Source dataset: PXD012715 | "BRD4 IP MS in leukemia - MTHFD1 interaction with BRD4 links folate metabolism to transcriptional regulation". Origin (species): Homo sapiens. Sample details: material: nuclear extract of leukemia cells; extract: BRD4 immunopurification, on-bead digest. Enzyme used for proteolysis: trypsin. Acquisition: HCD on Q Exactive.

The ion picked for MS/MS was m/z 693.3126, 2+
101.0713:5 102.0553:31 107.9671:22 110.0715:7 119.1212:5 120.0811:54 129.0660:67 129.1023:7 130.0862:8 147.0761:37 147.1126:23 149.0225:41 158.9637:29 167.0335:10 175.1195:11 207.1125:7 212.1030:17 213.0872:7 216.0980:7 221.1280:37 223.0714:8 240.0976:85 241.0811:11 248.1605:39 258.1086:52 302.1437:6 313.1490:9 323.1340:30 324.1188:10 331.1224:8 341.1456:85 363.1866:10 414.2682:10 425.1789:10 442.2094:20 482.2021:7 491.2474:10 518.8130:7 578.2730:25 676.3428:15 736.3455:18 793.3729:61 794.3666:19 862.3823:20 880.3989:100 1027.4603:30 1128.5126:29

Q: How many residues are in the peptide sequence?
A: 13 amino acid residues.

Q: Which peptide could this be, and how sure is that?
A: EQTFSGGTSQDTK
Confidence: 99%
Could also be: none

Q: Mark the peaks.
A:
- y_1, 147.1126
- y_2, 248.1605
- y_3, 363.1866
- y_4, 491.2474
- y_5, 578.2730
- y_7, 736.3455
- y_8, 793.3729
- y_9, 880.3989
- y_10, 1027.4603
- y_11, 1128.5126
- b_2, 258.1086
- y_1-H2O, 129.1023
- y_1-NH3, 130.0862
- y_9-H2O, 862.3823
- b_2-H2O, 240.0976
- b_2-NH3, 241.0811
- b_3-H2O, 341.1456
- a_1, 102.0553
- int. SQ, 216.0980
- int. SQD, 331.1224
- imm Q, 101.0713
- imm F, 120.0811

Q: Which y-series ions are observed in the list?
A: y1, y2, y3, y4, y5, y7, y8, y9, y10 and y11.

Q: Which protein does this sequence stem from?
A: Thyroid hormone receptor-associated protein 3 (THRAP3, Q9Y2W1), residues 203 to 215.